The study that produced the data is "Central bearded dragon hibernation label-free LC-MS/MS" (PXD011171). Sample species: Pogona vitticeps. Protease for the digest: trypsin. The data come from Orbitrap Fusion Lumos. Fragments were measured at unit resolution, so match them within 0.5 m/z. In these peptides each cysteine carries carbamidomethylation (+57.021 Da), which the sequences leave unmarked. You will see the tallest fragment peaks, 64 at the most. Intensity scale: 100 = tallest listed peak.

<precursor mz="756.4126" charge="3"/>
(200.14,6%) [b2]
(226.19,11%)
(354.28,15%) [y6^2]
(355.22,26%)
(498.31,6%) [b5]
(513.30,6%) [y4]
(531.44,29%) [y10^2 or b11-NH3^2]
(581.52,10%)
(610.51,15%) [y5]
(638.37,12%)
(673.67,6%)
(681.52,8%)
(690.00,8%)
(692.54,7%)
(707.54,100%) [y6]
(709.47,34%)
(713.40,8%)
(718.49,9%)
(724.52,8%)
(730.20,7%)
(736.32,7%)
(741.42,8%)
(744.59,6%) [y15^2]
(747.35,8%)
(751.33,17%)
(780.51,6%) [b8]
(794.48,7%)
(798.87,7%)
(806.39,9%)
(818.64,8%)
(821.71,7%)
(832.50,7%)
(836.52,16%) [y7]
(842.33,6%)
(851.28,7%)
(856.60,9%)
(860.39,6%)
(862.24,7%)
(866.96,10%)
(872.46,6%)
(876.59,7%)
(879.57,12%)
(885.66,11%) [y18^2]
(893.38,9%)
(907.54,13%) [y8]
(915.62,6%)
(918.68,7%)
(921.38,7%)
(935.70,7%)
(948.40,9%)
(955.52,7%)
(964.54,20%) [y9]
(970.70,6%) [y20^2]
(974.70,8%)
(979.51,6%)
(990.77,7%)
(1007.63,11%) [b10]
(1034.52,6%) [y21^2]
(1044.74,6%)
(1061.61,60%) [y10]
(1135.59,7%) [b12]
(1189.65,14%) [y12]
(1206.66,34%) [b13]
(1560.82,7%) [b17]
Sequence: AQQGLPKGNLAGAPGAEPPPLQR, secure
Modifications: none
Elemental formula: C99H163N31O30
Monoisotopic mass: 2266.2182 Da
Share of listed intensity explained: 51%
Bond coverage: 14 of 22
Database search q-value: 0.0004
Species: Pogona vitticeps
Neutral mass: 2266.216 Da
Stretches of unproven order: A1-Q2, G4-L5, P6-G8, N9-L10, P20-R23